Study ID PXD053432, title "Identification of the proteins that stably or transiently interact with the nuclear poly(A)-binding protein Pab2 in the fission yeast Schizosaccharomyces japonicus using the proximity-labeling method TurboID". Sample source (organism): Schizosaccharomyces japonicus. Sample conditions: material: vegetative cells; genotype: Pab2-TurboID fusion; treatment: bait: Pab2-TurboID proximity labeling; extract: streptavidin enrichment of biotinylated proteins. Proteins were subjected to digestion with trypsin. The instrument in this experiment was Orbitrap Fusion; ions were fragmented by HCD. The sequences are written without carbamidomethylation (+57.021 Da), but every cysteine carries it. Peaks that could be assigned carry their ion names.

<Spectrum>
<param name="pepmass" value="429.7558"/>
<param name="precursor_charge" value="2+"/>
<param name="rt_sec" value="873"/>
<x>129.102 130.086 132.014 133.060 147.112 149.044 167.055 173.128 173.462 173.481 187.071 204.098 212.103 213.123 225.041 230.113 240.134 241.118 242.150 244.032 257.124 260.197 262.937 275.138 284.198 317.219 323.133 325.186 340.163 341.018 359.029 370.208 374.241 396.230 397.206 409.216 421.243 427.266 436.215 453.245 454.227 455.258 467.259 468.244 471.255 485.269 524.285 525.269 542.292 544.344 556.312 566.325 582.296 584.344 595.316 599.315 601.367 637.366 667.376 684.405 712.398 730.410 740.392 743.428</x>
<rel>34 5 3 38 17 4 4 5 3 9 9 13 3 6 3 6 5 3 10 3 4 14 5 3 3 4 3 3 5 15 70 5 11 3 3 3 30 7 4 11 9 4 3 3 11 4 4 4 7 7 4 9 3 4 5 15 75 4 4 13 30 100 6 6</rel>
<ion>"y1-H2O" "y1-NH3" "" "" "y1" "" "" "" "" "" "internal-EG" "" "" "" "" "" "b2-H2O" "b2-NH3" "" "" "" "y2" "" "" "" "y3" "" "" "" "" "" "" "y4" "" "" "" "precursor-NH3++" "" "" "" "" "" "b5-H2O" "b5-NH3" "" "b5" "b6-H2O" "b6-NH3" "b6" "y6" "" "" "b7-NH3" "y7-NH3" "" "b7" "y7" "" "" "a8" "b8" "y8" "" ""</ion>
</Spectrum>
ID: KEGGLGGIK (99%)
Mods: none | Elemental formula: C37H67N11O12 | Theoretical neutral mass: 857.4971 Da | Neutral mass: 857.497 Da | Order taken from the database: G4-L5